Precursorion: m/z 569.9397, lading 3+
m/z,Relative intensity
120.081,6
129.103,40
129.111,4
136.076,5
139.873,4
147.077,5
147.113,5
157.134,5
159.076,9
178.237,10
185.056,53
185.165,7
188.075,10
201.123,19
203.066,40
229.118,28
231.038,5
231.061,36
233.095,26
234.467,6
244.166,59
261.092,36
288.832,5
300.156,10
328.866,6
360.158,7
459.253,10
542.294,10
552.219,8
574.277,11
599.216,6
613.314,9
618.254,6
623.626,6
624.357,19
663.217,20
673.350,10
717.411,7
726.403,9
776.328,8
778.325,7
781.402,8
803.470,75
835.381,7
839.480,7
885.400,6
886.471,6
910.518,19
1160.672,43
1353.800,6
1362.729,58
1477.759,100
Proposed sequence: DDDN[+0.9840]STGAKPTLTFPK
Posterior probability: 95%
Modified residues: deamidation on N4
Molecular formula: C73H114N18O29
Precursor error: -1.5 ppm
Cleavages seen: 7 of 15
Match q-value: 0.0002
Measured neutral mass: 1706.797 Da
Residues whose order the peaks leave open: T6-K9, P10-F14
Explained peaks: 120.081 F immonium; 129.103 y1-H2O; 147.113 y1; 159.076 internal TG; 203.066 a2; 231.061 b2; 244.166 y2; 624.357 y12++; 673.350 y13-NH3++; 803.470 y7; 1160.672 y11; 1362.729 y13; 1477.759 y14

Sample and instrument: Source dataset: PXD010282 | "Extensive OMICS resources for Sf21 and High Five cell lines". The study covers Spodoptera frugiperda and Trichoplusia ni. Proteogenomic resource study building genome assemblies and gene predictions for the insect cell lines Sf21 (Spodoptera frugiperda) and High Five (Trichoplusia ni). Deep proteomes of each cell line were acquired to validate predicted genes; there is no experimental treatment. Enzymatic digestion was performed using trypsin. Charge deconvolution was applied to those fragments whose charge was readable.